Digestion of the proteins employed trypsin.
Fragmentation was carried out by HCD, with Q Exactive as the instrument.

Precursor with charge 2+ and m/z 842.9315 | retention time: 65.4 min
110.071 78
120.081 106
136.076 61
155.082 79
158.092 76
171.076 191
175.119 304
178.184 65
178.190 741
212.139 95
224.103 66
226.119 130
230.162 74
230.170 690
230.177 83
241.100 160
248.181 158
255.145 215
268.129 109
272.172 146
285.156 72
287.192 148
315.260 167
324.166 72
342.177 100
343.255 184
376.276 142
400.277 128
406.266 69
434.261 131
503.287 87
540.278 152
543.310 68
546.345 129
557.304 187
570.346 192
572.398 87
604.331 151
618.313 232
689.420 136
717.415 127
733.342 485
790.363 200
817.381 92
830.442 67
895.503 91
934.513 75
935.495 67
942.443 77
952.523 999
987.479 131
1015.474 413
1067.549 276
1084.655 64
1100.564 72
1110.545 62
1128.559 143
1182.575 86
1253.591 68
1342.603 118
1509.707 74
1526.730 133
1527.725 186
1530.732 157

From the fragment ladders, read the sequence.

Taking the precursor at m/z 842.9315 with its charge of 2+, we get a neutral mass of 1683.848 Da.

y series from the C-terminal end, starting value H2O + H+ (19.018):
y1 175.119: +156.101 = R
y2 272.172: +97.053 = P
y 557.304: +285.132 = possibly E + R, or V + W
y 895.503: +338.199 = an unresolved gap
y 952.523: +57.020 = G
y 1067.549: +115.026 = D
y 1182.575: +115.026 = D
y 1342.603: +160.028 = C(+57.02)
From the last y ion to the intact peptide (MH+): 342.25 = L/I with the terminal +229.16

b ions read from the N-terminal end; the starting point is a proton (1.007):
b1 343.255: +342.248 = L/I with the terminal +229.16
b2 503.287: +160.032 = C(+57.02)
b3 618.313: +115.026 = D
b4 733.342: +115.029 = D
b5 790.363: +57.021 = G
b7 1015.474: +225.111 = possibly P + Q
b8 1128.559: +113.085 = L/I

Result: (tmt)-LC(cam)DDG[225.111]L[285.132]PR, incomplete where a mass is shown. Any L could be I.

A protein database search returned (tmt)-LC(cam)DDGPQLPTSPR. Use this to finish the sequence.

225.111: PQ, 225.111 by calculation
285.132: PTS, 285.132 by calculation
The whole peptide comes to 1683.845 Da, against 1683.848 measured.

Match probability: 99%
Peak annotations: 175.119 y1, 272.172 y2, 557.304 y5, 895.503 y8, 952.523 y9, 1067.549 y10, 1182.575 y11, 1342.603 y12, 343.255 b1, 503.287 b2, 618.313 b3, 733.342 b4, 790.363 b5, 1015.474 b7, 1128.559 b8, 158.092 y1-NH3, 255.145 y2-NH3, 342.177 y3-NH3, 540.278 y5-NH3, 934.513 y9-H2O, 935.495 y9-NH3, 1110.545 b8-H2O, 315.260 a1, 987.479 a7, 1100.564 a8, 155.082 internal GP, 226.119 internal PQ, 230.170 cleaved tag